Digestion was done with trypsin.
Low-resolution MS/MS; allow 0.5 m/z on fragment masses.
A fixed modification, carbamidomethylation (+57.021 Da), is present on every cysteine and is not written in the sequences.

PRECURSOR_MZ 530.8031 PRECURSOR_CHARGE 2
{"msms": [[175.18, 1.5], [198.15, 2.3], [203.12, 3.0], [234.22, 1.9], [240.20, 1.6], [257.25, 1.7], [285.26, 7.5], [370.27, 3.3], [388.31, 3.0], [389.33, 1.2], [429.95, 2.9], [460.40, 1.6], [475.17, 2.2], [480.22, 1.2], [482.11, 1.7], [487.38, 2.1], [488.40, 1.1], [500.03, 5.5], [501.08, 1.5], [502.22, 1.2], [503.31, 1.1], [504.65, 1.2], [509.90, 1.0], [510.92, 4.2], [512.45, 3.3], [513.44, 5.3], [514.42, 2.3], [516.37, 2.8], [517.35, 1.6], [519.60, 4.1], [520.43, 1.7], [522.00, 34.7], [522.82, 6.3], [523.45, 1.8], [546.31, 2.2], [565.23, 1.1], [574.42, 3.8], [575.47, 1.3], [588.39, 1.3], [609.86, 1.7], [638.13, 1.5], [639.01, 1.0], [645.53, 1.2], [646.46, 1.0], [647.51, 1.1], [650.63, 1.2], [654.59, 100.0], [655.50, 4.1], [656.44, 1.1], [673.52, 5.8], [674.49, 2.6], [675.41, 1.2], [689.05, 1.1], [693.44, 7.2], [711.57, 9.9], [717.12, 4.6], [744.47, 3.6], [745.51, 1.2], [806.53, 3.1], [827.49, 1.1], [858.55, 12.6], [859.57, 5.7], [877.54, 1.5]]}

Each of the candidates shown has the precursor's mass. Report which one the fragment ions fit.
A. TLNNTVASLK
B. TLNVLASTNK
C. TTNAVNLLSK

C fits best. In terms of matched b and y ions, the counts are 2 for A, 2 for B and 12 for C.

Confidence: firm, 99%
Assignments:
  203.12 b2+
  370.27 b4-H2O+
  388.31 b4+
  429.95 y8++
  487.38 b5+
  522.00 precursor-H2O++
  574.42 y5+
  575.47 y5+ iso1
  673.52 y6+
  674.49 y6+ iso1
  744.47 y7+
  745.51 y7+ iso1
  858.55 y8+
  859.57 y8+ iso1